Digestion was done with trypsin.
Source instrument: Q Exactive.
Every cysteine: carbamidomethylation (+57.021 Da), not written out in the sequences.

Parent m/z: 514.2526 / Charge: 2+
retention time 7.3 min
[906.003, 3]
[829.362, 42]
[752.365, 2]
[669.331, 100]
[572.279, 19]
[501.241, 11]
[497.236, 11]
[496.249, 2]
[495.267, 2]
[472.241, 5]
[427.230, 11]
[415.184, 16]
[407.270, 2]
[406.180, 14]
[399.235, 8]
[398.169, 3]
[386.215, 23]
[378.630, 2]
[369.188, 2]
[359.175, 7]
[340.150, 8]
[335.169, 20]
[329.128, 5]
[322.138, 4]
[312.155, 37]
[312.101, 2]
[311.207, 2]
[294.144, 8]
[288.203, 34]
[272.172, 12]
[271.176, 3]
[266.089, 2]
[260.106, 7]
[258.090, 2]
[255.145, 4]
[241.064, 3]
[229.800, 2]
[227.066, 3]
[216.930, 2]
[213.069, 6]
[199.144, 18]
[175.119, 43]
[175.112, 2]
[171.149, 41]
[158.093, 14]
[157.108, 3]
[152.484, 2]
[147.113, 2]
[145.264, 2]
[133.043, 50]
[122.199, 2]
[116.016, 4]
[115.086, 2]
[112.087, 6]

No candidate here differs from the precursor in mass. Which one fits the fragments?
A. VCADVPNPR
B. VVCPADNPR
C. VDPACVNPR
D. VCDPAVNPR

Candidate B, VVCPADNPR. Count the b and y ions that match: 4 for A, 11 for B, 4 for C and 4 for D.

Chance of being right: 0.99
Identified fragments:
669.331,y_6
133.043,imm C(cam)
175.119,y_1
829.362,y_7
171.149,a_2
386.215,y_3
335.169,y_6^2+
572.279,y_5
199.144,b_2
415.184,y_7^2+
158.093,y_1-17
406.180,y_7-18^2+
272.172,y_2
501.241,y_4
359.175,b_3
260.106,internal VC
112.087,imm R-17
329.128,internal CPA
255.145,y_2-17
398.169,internal PADN
157.108,y_1-18
258.090,internal CP
369.188,y_3-17